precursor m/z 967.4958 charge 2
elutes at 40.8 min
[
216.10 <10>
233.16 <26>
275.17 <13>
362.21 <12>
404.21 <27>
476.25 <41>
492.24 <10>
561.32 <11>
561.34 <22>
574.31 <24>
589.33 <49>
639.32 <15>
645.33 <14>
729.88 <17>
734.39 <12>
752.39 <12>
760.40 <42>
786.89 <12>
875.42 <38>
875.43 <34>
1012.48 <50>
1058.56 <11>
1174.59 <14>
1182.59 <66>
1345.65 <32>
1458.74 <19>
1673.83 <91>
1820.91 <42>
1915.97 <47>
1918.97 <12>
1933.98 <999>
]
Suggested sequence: IFTNLYGLHDWGLEGAK
Certainty: secure
Modifications: none | Elemental formula: C91H132N22O25 | Monoisotopic mass: 1932.9734 Da | Precursor error: +1.9 ppm | Backbone bonds with an ion: 12 of 16 | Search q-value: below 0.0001 | From protein: NADH-quinone oxidoreductase subunit F (nuoF, A0A0H3C9B9) | Position in protein: 11-27 | Stretches of unproven order: G7-L8, G12-L13, G15-K17
Peak identities: 275.17 = y3+ +GAK, 404.21 = y4+ +E, 574.31 = y6+ +GL, 760.40 = y7+ +W, 875.42 = y8+ +D, 1012.48 = y9+ +H, 1182.59 = y11+ +GL, 1345.65 = y12+ +Y, 1458.74 = y13+ +L, 729.88 = y13++, 786.89 = y14++ +N, 1673.83 = y15+ +T, 1820.91 = y16+ +F, 362.21 = b3+ +IFT, 476.25 = b4+ +N, 589.33 = b5+ +L, 752.39 = b6+ +Y, 1174.59 = b10+, 734.39 = b6-H2O+, 233.16 = a2+, 561.34 = a5+, 1933.98 = p+, 492.24 = internal-TNLY

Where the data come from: In terms of species, the sample is from Caulobacter vibrioides NA1000. Conditions of this sample: strain: NA1000; material: whole cells. Digestion protease: trypsin. Measured on timsTOF Pro.